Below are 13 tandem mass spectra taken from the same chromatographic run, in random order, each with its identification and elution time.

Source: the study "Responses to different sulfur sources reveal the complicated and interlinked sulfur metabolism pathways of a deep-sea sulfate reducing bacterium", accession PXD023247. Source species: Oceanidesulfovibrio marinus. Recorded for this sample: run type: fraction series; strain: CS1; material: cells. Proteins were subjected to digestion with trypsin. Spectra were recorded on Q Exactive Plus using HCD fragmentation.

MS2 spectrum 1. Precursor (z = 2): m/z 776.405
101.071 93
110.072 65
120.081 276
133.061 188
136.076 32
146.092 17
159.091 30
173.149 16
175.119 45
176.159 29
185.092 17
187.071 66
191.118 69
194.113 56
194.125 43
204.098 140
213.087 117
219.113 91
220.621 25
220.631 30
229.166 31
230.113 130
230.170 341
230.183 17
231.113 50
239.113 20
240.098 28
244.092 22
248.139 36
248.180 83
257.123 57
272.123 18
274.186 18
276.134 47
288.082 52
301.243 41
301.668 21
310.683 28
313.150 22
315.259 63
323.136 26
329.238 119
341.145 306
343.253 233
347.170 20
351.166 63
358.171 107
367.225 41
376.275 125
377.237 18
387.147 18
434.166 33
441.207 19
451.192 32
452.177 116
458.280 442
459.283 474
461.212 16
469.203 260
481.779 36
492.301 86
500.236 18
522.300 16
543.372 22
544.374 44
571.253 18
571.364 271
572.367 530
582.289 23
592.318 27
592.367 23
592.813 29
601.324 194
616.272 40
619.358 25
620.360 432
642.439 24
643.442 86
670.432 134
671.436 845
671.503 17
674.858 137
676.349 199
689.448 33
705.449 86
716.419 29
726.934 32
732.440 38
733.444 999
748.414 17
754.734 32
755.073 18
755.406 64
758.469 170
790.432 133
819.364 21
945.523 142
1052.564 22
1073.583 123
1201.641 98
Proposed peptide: [TMT6plex]-VYQLPDQQFAN (secure, 99%)
Fragment ions: 101.07 imm(Q), 120.08 imm(F), 133.06 y1, 136.08 imm(Y), 187.07 y2-17, 204.10 y2, 230.17 whole tag, 301.24 a1, 329.24 b1, 341.15 int(PDQ), 347.17 int(QFA), 351.17 y3, 461.21 y4-18, 469.20 int(PDQQ), 492.30 b2, 592.37 a3, 616.27 int(PDQQF), 620.36 b3, 705.45 a4, 716.42 b4-17, 733.44 b4, 819.36 y7, 945.52 b6, 1073.58 b7, 1201.64 b8
Eluted at 39.8 min

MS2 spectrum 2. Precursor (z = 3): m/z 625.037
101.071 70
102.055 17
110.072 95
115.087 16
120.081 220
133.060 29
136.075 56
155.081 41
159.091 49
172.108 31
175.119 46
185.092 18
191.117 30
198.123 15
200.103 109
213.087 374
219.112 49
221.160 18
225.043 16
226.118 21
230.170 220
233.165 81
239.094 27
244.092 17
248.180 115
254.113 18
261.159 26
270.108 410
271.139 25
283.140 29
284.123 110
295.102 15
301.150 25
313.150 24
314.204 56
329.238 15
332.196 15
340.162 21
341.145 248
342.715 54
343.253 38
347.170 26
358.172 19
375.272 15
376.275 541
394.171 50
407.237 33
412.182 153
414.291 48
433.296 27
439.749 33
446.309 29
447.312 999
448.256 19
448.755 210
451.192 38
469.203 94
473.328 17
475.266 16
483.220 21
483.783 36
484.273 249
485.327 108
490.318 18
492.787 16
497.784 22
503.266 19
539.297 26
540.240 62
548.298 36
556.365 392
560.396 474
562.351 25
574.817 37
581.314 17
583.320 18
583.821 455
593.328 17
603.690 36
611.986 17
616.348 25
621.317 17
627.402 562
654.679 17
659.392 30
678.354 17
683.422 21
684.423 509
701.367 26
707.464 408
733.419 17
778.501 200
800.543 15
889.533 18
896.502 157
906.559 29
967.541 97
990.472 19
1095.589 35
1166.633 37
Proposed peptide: [TMT6plex]-LAAAAGPDAQAFIAK[TMT6plex] (secure, 99%)
Fragment ions: 101.07 imm(Q), 120.08 imm(F), 155.08 int(GP), 172.11 int(AQ-28), 185.09 int(PD-28), 191.12 int(AF-28), 200.10 int(AQ), 213.09 int(PD), 219.11 int(AF), 226.12 int(AGP), 230.17 whole tag, 233.17 int(FI-28), 261.16 int(FI), 270.11 int(GPD), 271.14 int(AQA), 284.12 int(PDA), 332.20 int(AFI), 341.15 int(AGPD), 343.25 b1, 347.17 int(QAF), 376.28 y1, 412.18 int(PDAQ), 414.29 b2, 447.31 y2, 483.22 int(PDAQA), 485.33 b3, 556.37 b4, 560.40 y3, 627.40 b5, 684.42 b6, 707.46 y4, 778.50 y5, 889.53 y6-17, 896.50 b8, 906.56 y6, 967.54 b9, 1095.59 b10, 1166.63 b11
Eluted at 43.5 min

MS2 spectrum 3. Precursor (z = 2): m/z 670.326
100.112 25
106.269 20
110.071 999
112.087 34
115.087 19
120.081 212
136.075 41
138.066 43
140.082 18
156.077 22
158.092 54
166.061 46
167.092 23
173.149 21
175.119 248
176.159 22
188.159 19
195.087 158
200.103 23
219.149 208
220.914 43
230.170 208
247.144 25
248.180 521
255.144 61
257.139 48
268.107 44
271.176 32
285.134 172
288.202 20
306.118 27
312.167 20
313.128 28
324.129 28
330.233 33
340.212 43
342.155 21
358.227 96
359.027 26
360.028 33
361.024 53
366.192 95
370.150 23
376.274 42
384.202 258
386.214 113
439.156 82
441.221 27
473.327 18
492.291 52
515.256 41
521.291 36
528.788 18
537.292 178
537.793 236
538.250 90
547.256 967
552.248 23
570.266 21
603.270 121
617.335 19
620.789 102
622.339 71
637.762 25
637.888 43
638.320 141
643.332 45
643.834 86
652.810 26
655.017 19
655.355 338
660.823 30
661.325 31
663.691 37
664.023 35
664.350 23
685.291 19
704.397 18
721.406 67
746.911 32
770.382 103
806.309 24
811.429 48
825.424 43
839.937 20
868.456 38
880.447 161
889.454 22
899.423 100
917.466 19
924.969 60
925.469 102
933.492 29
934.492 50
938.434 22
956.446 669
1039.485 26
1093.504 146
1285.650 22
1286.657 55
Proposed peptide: VFHGEDYGFLR (secure, 99%)
Fragment ions: 110.07 imm(H), 112.09 imm(R-17), 120.08 imm(F), 136.08 imm(Y), 158.09 y1-17, 167.09 int(HG-28), 175.12 y1, 195.09 int(HG), 219.15 a2, 247.14 b2, 257.14 int(FH-28), 271.18 y2-17, 285.13 int(FH), 288.20 y2, 306.12 int(HGE-18), 324.13 int(HGE), 342.16 int(FHG), 366.19 b3-18, 384.20 b3, 439.16 int(HGED), 441.22 b4, 492.29 y4, 538.25 y9-18^2, 547.26 y9^2, 570.27 b5, 620.79 y10^2, 655.36 y5, 685.29 b6, 770.38 y6, 899.42 y7, 938.43 y8-18, 956.45 y8, 1093.50 y9
Eluted at 26.9 min

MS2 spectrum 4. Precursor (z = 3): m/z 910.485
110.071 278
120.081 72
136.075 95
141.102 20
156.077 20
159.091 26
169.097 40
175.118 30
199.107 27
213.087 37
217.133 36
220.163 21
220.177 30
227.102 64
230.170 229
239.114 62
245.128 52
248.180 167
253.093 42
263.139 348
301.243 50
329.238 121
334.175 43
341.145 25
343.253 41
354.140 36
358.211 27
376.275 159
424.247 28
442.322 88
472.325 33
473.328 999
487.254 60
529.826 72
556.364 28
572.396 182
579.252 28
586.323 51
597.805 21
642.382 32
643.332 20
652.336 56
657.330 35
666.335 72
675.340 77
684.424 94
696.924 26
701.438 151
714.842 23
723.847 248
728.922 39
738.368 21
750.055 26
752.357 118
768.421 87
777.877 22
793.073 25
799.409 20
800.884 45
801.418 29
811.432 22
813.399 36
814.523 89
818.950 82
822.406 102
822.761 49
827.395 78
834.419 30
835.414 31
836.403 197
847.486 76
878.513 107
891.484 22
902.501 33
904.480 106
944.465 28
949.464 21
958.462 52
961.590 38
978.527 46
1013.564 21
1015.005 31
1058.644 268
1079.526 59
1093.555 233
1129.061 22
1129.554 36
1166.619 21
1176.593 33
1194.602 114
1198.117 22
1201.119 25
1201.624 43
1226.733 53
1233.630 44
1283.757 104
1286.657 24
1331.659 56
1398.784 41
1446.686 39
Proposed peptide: [TMT6plex]-VINQYMDTHN[Deamidated]GPAPFLEVPK[TMT6plex] (secure, 99%)
Fragment ions: 110.07 imm(H), 120.08 imm(F), 136.08 imm(Y), 141.10 int(PA-28), 169.10 int(PA), 217.13 int(PF-28), 230.17 whole tag, 239.11 int(TH), 245.13 int(PF), 253.09 int(HN[Deamidated]), 301.24 a1, 329.24 b1, 341.15 int(N[Deamidated]GPA), 354.14 int(DTH), 358.21 int(PFL), 376.28 y1, 442.32 b2, 473.33 y2, 487.25 int(PFLE), 529.83 y7^2, 556.36 b3, 572.40 y3, 586.32 int(PFLEV), 642.38 y10^2, 657.33 b9-18^2, 666.34 b9^2, 684.42 b4, 701.44 y4, 714.84 b10-18^2, 723.85 b10^2, 752.36 b11^2, 768.42 y12^2, 800.88 b12^2, 814.52 y5, 818.95 y13^2, 827.40 b13-18^2, 836.40 b13^2, 847.49 b5, 904.48 precursor-18^3, 949.46 b15-18^2, 958.46 b15^2, 961.59 y6, 978.53 b6, 1015.01 b16^2, 1058.64 y7, 1079.53 b17^2, 1093.56 b7, 1129.06 b18^2, 1129.55 b18^2 13C, 1176.59 b8-18, 1194.60 b8, 1226.73 y9, 1283.76 y10, 1331.66 b9, 1398.78 y11, 1446.69 b10
Eluted at 49.9 min

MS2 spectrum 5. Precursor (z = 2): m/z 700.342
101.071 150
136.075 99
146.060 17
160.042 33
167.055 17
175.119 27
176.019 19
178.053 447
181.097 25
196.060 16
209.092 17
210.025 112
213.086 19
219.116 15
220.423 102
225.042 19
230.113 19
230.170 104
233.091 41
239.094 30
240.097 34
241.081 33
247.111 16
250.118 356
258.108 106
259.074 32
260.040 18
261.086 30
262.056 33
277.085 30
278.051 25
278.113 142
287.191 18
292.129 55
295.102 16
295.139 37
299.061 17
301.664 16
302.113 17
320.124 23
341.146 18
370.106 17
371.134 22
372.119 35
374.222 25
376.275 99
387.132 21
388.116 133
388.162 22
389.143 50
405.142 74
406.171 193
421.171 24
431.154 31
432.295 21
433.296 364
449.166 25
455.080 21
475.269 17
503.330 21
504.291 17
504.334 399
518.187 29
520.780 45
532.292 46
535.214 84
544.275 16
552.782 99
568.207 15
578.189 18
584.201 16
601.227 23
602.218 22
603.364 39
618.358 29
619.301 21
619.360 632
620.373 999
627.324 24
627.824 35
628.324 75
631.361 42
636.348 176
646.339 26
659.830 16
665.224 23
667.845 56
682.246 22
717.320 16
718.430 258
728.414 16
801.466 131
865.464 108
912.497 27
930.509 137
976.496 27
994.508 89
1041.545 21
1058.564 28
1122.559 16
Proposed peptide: NYQEM[Oxidation]VDAGK[TMT6plex] (secure, 99%)
Fragment ions: 101.07 imm(Q), 136.08 imm(Y), 219.12 int(M[Oxidation]V-28), 230.11 int(QE-28), 230.17 whole tag, 240.10 int(QE-18), 247.11 int(M[Oxidation]V), 250.12 a2, 258.11 int(QE), 259.07 int(EM[Oxidation]-18), 261.09 b2-17, 277.09 int(EM[Oxidation]), 278.11 b2, 292.13 int(YQ), 376.28 y1, 387.13 int(QEM[Oxidation]-18), 388.16 b3-18, 389.14 b3-17, 405.14 int(QEM[Oxidation]), 406.17 b3, 421.17 int(YQE), 433.30 y2, 504.33 y3, 518.19 b4-17, 535.21 b4, 552.78 y8-18^2, 568.21 int(YQEM[Oxidation]), 619.36 y4, 665.22 b5-17, 682.25 b5, 717.32 b6-64, 718.43 y5, 801.47 y6-64, 865.46 y6, 930.51 y7-64, 976.50 y7-18, 994.51 y7, 1058.56 y8-64, 1122.56 y8
Eluted at 13.7 min

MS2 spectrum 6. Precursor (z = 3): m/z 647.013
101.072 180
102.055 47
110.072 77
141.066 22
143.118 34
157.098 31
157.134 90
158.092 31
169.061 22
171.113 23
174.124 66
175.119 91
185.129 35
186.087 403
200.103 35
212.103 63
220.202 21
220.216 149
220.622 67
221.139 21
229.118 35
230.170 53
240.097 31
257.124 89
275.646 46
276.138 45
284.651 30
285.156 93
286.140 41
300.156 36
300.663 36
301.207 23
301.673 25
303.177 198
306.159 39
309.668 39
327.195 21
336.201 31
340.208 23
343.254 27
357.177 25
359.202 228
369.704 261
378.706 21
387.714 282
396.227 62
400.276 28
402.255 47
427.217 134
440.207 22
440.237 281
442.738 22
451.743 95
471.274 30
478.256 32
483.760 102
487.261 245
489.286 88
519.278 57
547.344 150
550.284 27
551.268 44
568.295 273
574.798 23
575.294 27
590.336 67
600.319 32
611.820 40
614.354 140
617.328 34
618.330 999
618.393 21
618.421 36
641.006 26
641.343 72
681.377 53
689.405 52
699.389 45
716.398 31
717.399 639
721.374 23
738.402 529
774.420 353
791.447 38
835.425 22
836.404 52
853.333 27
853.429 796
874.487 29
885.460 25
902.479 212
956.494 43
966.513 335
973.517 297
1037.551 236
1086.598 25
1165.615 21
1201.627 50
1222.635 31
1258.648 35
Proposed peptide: [TMT6plex]-ATSEVGQAIN[Deamidated]GIQHGAR (secure, 99%)
Fragment ions: 101.07 imm(Q), 102.06 imm(E), 110.07 imm(H), 143.12 int(GI-28), 157.10 int(VG), 157.13 int(AI-28), 158.09 y1-17, 171.11 int(GI), 175.12 y1, 185.13 int(AI), 186.09 int(GQ), 200.10 int(QA), 220.62 y4^2, 229.12 int(EV), 230.17 whole tag, 257.12 int(GQA), 276.14 y5-17^2, 284.65 y5^2, 285.16 int(VGQ), 286.14 int(EVG), 300.16 int(AIN[Deamidated]), 301.21 b1, 303.18 y3, 357.18 int(AIN[Deamidated]G), 369.70 y7^2, 402.26 b2, 427.22 y8^2, 440.24 y4, 471.27 b3-18, 483.76 y9^2, 489.29 b3, 519.28 y10^2, 551.27 y5-17, 568.30 y5, 574.80 y11-17^2, 575.29 y11-17^2 13C, 590.34 a4, 600.32 b4-18, 611.82 y12^2, 618.33 b4, 641.01 precursor-18^3, 641.34 precursor-17^3, 681.38 y6, 689.41 a5, 699.39 b5-18, 717.40 b5, 721.37 y7-17, 738.40 y7, 774.42 b6, 836.40 y8-17, 853.43 y8, 874.49 a7, 885.46 b7-17, 902.48 b7, 956.49 b8-17, 966.51 y9, 973.52 b8, 1037.55 y10, 1086.60 b9, 1165.62 y11, 1201.63 b10, 1222.64 y12, 1258.65 b11
Eluted at 27.9 min

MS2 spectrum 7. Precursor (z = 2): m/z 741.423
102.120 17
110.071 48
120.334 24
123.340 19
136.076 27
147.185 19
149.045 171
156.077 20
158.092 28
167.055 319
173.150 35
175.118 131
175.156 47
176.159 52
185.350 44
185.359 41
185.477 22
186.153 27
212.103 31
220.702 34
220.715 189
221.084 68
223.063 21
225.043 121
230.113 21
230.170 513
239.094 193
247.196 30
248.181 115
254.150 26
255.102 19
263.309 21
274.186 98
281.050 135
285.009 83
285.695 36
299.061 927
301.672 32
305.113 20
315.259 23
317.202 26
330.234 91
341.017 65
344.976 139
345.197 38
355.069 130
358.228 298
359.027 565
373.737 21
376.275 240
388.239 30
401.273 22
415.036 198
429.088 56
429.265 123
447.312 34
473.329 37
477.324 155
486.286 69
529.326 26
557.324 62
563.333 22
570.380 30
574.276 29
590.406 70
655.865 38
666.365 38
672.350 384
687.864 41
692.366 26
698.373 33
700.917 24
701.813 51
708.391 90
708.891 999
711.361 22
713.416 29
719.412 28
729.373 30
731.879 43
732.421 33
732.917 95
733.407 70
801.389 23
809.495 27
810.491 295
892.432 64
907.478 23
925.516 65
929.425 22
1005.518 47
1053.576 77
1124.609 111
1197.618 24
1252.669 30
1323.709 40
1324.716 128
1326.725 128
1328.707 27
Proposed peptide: [TMT6plex]-QAGADGYITK[TMT6plex] (secure, 99%)
Fragment ions: 136.08 imm(Y), 230.17 whole tag, 330.23 a1, 358.23 b1, 376.28 y1, 401.27 a2, 429.27 b2, 477.32 y2, 486.29 b3, 529.33 a4, 557.32 b4, 590.41 y3, 672.35 b5, 711.36 b6-18, 729.37 b6, 732.42 precursor-18^2, 810.49 y5, 892.43 b7, 925.52 y6, 1005.52 b8, 1053.58 y8, 1124.61 y9
Eluted at 23.6 min

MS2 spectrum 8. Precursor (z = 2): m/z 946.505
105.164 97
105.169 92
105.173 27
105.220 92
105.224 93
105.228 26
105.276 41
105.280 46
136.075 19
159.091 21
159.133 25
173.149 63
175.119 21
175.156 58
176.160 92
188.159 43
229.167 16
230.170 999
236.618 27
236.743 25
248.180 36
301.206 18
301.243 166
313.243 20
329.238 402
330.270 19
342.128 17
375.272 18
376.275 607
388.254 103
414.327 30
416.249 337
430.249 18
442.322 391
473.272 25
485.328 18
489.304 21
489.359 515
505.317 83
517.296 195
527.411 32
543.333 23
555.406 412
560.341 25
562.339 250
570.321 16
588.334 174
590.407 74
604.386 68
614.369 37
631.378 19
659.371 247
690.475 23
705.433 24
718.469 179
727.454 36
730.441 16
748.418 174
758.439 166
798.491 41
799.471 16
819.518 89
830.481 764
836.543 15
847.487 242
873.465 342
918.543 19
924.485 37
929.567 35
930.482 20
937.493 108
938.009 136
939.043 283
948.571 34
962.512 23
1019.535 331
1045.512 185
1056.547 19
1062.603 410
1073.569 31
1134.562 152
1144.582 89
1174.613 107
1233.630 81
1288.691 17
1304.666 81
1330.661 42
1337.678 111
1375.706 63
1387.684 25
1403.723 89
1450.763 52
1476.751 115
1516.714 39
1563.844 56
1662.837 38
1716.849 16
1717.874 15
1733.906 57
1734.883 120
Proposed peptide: [TMT6plex]-WTAAVN[Deamidated]GDVWGEK[TMT6plex] (secure, 99%)
Fragment ions: 159.09 imm(W), 230.17 whole tag, 376.28 y1, 388.25 a1, 416.25 b1, 489.30 a2, 505.32 y2, 517.30 b2, 560.34 a3, 562.34 y3, 570.32 b3-18, 588.33 b3, 631.38 a4, 659.37 b4, 730.44 a5, 748.42 y4, 758.44 b5, 847.49 y5, 873.47 b6, 930.48 b7, 937.49 precursor-18^2, 962.51 y6, 1019.54 y7, 1045.51 b8, 1134.56 y8, 1144.58 b9, 1233.63 y9, 1304.67 y10, 1330.66 b10, 1375.71 y11, 1387.68 b11, 1476.75 y12, 1516.71 b12
Eluted at 45.8 min

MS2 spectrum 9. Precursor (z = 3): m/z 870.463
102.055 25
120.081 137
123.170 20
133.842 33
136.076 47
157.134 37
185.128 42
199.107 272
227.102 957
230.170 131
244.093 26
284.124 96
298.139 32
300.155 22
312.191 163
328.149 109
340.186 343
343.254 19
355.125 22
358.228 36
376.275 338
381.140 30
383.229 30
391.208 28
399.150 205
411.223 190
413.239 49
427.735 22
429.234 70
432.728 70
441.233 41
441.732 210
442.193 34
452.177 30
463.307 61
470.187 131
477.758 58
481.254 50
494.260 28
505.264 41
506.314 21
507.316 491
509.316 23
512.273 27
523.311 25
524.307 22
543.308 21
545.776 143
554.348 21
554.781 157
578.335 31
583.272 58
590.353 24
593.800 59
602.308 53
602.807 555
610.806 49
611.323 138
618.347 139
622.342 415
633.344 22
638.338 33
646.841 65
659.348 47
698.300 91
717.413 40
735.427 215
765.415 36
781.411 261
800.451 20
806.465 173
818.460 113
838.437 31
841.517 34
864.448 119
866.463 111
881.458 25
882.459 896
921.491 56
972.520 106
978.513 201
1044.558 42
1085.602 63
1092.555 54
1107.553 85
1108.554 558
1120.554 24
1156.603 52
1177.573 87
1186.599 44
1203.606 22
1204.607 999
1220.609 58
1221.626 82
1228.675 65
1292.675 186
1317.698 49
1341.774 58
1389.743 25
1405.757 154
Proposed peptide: [TMT6plex]-QM[Oxidation]IYTPEIALPEGDALDMK[TMT6plex] (secure, 99%)
Fragment ions: 102.06 imm(E), 136.08 imm(Y), 157.13 int(IA-28), 185.13 int(IA), 199.11 int(TP), 227.10 int(PE), 230.17 whole tag, 244.09 int(GDA), 284.12 int(PEG), 300.16 int(DAL), 328.15 int(TPE), 340.19 int(PEI), 358.23 b1, 376.28 y1, 399.15 int(PEGD), 411.22 int(PEIA), 441.23 int(TPEI), 470.19 int(PEGDA), 505.26 b2, 507.32 y2, 524.31 int(PEIAL), 554.35 b3-64, 583.27 int(PEGDAL), 590.35 a3, 593.80 y9-18^2, 602.81 y9^2, 618.35 b3, 622.34 y3, 659.35 y10^2, 717.41 y4-18, 735.43 y4, 781.41 b4, 806.47 y5, 818.46 b5-64, 882.46 b5, 921.49 y6, 978.51 y7, 1044.56 b7-64, 1107.55 y8, 1108.55 b7, 1186.60 y9-18, 1204.61 y9, 1228.68 b9-64, 1292.68 b9, 1317.70 y10, 1405.76 b10
Eluted at 51.6 min

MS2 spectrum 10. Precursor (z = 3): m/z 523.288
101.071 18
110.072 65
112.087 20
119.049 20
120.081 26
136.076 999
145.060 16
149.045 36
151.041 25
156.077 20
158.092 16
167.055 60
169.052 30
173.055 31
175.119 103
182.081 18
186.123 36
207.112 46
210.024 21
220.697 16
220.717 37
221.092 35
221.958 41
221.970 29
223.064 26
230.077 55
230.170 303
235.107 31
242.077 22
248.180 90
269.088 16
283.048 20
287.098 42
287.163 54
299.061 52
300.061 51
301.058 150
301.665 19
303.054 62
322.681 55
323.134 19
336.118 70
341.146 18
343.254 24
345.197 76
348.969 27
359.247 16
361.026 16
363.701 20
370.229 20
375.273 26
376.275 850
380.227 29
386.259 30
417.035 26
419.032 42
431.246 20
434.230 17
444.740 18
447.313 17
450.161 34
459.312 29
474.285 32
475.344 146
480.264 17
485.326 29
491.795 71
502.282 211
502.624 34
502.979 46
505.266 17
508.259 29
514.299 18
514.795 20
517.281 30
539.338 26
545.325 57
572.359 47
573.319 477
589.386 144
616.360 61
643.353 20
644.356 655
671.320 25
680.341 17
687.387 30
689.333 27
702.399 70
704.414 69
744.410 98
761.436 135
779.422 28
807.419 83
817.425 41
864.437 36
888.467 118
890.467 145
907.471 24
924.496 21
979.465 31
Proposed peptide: [TMT6plex]-SGGAAAYGDNVK[TMT6plex] (secure, 99%)
Fragment ions: 136.08 imm(Y), 145.06 int(GD-28), 173.06 int(GD), 207.11 int(AY-28), 221.09 int(YG), 230.08 int(DN), 230.17 whole tag, 235.11 int(AY), 287.10 int(GDN), 336.12 int(YGD), 359.25 y1-17, 376.28 y1, 431.25 b3, 450.16 int(YGDN), 474.29 a4, 475.34 y2, 502.28 b4, 517.28 precursor-18^3, 545.33 a5, 572.36 y3-17, 573.32 b5, 589.39 y3, 616.36 a6, 644.36 b6, 687.39 y4-17, 704.41 y4, 744.41 y5-17, 761.44 y5, 779.42 a7, 807.42 b7, 864.44 b8, 907.47 y6-17, 924.50 y6, 979.47 b9
Eluted at 19.0 min

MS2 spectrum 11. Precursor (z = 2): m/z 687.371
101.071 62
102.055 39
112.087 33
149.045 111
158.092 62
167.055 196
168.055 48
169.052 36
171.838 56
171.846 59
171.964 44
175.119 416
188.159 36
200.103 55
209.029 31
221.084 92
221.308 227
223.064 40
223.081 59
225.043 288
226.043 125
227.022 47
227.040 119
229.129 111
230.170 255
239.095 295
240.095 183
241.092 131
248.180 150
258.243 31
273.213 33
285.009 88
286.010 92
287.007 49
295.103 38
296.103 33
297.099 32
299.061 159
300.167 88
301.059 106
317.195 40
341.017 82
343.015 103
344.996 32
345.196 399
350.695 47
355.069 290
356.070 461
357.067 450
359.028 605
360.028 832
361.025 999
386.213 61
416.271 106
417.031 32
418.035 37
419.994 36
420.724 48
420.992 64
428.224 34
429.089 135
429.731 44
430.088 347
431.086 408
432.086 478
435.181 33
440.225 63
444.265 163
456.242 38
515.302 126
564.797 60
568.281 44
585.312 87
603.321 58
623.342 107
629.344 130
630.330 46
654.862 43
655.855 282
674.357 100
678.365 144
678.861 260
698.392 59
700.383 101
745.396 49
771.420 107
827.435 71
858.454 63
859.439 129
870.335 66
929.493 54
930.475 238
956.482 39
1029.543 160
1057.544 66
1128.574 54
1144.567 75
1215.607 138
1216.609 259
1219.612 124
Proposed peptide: [TMT6plex]-N[Deamidated]VANAASAQAAR (secure, 99%)
Fragment ions: 101.07 imm(Q), 112.09 imm(R-17), 158.09 y1-17, 175.12 y1, 229.13 y2-17, 230.17 whole tag, 300.17 y3-17, 317.20 y3, 345.20 b1, 416.27 a2, 428.22 y4-17, 444.27 b2, 515.30 b3, 585.31 y6-18, 603.32 y6, 629.34 b4, 674.36 y7, 678.37 precursor-18^2, 678.86 precursor-17^2, 700.38 b5, 745.40 y8, 771.42 b6, 858.45 b7, 859.44 y9, 929.49 b8, 930.48 y10, 1029.54 y11, 1057.54 b9, 1128.57 b10
Eluted at 12.7 min

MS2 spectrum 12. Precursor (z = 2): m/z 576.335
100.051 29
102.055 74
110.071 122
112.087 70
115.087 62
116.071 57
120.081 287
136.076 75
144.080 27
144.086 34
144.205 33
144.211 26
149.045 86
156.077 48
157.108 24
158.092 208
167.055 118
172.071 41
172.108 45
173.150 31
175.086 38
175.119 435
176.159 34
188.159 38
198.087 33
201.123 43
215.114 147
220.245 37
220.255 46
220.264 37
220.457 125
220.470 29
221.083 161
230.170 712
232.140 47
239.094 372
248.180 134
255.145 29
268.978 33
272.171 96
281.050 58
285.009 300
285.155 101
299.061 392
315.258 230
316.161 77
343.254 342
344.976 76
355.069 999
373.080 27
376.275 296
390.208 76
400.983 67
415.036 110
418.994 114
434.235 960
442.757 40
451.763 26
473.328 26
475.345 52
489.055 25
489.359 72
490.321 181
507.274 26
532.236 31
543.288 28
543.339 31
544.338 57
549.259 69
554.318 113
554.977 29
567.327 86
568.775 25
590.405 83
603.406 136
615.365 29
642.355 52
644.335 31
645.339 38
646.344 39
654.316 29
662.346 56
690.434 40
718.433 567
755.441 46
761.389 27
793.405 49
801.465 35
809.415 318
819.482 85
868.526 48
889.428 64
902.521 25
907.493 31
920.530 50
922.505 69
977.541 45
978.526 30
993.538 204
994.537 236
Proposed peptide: [TMT6plex]-IFIN[Deamidated]TTGR (secure, 99%)
Fragment ions: 112.09 imm(R-17), 120.08 imm(F), 157.11 y1-18, 158.09 y1-17, 175.12 y1, 215.11 y2-17, 230.17 whole tag, 232.14 y2, 315.26 a1, 316.16 y3-17, 343.25 b1, 434.24 y4, 490.32 b2, 532.24 y5-17, 549.26 y5, 567.33 precursor-18^2, 603.41 b3, 644.34 y6-18, 662.35 y6, 690.43 a4, 718.43 b4, 801.47 b5-18, 809.42 y7, 819.48 b5, 902.52 b6-18, 920.53 b6, 977.54 b7
Eluted at 35.6 min

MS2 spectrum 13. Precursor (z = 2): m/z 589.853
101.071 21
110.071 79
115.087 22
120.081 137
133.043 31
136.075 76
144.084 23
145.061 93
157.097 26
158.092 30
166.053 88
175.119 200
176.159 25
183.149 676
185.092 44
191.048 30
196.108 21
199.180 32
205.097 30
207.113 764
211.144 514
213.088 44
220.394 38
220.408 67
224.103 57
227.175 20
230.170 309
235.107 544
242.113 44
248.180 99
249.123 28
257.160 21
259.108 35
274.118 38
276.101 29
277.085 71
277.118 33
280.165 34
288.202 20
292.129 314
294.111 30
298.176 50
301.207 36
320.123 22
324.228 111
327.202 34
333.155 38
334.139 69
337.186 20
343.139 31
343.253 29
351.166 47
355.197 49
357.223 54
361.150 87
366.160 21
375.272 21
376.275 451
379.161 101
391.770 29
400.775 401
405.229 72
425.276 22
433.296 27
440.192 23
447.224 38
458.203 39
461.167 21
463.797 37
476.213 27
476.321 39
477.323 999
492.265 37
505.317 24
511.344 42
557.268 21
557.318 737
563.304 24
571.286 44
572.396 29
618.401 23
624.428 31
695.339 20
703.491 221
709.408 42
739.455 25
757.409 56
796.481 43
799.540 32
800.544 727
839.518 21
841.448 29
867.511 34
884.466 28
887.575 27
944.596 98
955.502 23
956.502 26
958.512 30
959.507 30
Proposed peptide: SFGSPIITK[TMT6plex] (secure, 99%)
Fragment ions: 120.08 imm(F), 145.06 int(GS), 157.10 int(SP-28), 183.15 int(PI-28), 185.09 int(SP), 199.18 int(II-28), 205.10 int(FG), 207.11 a2, 211.14 int(PI), 224.10 int(GSP-18), 227.18 int(II), 230.17 whole tag, 235.11 b2, 242.11 int(GSP), 274.12 b3-18, 280.17 int(SPI-18), 292.13 b3, 298.18 int(SPI), 324.23 int(PII), 351.17 a4, 355.20 int(GSPI), 361.15 b4-18, 376.28 y1, 379.16 b4, 391.77 y5-18^2, 400.78 y5^2, 425.28 int(PIIT), 458.20 b5-18, 463.80 y7-18^2, 476.21 b5, 477.32 y2, 571.29 b6-18, 572.40 y3-18, 703.49 y4, 800.54 y5, 887.58 y6, 944.60 y7
Eluted at 32.2 min